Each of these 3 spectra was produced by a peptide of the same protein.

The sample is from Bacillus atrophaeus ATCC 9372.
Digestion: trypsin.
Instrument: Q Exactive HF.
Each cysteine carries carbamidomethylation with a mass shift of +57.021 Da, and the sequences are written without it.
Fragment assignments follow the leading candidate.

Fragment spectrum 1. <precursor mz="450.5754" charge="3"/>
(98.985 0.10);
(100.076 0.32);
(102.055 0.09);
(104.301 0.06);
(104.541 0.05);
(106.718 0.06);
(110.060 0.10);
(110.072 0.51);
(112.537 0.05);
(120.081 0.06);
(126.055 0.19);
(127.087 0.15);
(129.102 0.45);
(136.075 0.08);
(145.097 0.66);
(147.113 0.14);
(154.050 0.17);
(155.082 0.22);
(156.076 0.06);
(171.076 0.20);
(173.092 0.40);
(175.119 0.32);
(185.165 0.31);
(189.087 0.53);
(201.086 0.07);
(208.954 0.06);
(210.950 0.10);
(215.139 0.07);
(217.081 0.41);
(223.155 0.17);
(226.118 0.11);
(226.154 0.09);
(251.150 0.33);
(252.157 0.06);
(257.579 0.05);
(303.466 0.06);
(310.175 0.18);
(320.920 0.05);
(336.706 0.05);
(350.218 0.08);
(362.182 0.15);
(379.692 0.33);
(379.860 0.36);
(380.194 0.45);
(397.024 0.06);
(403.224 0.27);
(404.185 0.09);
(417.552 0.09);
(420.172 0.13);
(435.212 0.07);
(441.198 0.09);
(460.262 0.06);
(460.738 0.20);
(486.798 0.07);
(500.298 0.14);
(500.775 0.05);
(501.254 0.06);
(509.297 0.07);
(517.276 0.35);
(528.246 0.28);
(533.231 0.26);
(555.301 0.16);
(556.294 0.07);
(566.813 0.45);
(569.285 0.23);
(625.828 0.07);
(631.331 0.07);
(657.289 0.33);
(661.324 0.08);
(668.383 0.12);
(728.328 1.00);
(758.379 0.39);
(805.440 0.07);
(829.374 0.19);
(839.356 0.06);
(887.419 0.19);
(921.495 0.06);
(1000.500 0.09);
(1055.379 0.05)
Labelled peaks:
175.119 → y1+
404.185 → y3+
533.231 → y4+
661.324 → y5+
758.379 → y6+
379.692 → y6++
887.419 → y7+
1000.500 → y8+
569.285 → y9++
379.860 → y9+++
625.828 → y10++
417.552 → y10+++
350.218 → b3+
435.212 → y7-H2O++
185.165 → a2+
362.182 → int HLE-H2O
380.194 → int HLE
102.055 → immonium E
110.072 → immonium H
Sequence: VLHLEPKENDR
Confidence in the match: very high
Apparently also in the isolation window: ATAESMYK [z=2] - y1+ 147.113, b2+ 173.092, y2+ 310.175, y4+ 528.246, y5+ 657.289, y6+ 728.328, y7+ 829.374

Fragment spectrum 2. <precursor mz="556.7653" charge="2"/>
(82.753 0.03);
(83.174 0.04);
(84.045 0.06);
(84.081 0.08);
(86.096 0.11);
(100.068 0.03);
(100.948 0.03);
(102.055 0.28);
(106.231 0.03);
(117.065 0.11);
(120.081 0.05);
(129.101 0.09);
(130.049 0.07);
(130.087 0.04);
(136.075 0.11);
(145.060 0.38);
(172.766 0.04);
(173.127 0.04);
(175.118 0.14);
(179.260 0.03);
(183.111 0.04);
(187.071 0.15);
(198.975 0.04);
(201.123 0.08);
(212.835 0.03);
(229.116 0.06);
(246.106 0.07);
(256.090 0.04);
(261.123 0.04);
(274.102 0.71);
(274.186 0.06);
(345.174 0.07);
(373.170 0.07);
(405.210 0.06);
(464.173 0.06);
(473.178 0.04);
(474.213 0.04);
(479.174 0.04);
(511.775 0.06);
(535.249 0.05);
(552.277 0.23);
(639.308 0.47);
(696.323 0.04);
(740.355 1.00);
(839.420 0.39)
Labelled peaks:
175.118 → y1+
405.210 → y3+
552.277 → y4+
639.308 → y5+
740.355 → y6+
839.420 → y7+
145.060 → b2+
274.102 → b3+
373.170 → b4+
474.213 → b5+
535.249 → y4-NH3+
256.090 → b3-H2O+
117.065 → a2+
246.106 → a3+
345.174 → a4+
173.127 → int VT-CO
183.111 → int VT-H2O
187.071 → int GE
201.123 → int VT
229.116 → int EV
84.045 → immonium E-H2O
102.055 → immonium E
120.081 → immonium F
Sequence: SGEVTSFTER
Confidence in the match: very high

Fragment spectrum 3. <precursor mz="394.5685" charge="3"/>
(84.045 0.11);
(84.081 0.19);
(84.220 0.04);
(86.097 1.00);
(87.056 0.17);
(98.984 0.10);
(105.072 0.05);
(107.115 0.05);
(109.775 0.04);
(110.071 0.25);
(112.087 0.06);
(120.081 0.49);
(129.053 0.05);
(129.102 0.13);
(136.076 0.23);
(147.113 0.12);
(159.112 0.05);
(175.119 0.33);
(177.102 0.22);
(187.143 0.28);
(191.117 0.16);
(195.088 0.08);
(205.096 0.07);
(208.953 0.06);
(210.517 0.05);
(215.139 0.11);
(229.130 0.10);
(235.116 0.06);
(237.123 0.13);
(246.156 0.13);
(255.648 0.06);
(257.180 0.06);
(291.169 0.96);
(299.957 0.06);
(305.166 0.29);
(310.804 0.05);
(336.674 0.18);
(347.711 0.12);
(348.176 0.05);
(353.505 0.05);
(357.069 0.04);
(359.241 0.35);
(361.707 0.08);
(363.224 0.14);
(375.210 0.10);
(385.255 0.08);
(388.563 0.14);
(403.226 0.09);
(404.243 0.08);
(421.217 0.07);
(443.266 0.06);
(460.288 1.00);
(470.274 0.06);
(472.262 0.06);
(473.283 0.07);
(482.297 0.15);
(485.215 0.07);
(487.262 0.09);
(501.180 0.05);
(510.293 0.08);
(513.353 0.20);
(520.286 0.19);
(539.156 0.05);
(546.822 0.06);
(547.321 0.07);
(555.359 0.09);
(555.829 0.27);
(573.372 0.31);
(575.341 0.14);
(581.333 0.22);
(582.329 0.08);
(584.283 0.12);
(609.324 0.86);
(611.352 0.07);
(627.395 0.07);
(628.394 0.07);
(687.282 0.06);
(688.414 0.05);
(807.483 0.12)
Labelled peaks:
175.119 → y1+
246.156 → y2+
359.241 → y3+
460.288 → y4+
573.372 → y5+
807.483 → y7+
404.243 → y7++
482.297 → y8++
555.829 → y9++
375.210 → b3+
472.262 → b4+
609.324 → b5+
305.166 → b5++
361.707 → b6++
229.130 → y2-NH3+
443.266 → y4-NH3+
555.359 → y5-H2O+
546.822 → y9-H2O++
547.321 → y9-NH3++
403.226 → b7-H2O++
191.117 → a2+
581.333 → a5+
388.563 → precursor-H2O+++
187.143 → int LT-CO
215.139 → int LT
86.097 → immonium L/I
110.071 → immonium H
112.087 → immonium R-NH3
120.081 → immonium F
Sequence: AFRPHLTLAR
Confidence in the match: very high

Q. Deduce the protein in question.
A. RNA 2',3'-cyclic phosphodiesterase (BATR1942_12785, A0ABN3ZGZ5).

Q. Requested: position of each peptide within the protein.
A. VLHLEPKENDR (93-103), AFRPHLTLAR (126-135), SGEVTSFTER (151-160).

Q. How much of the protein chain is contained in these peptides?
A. 31 of its 184 residues (17%).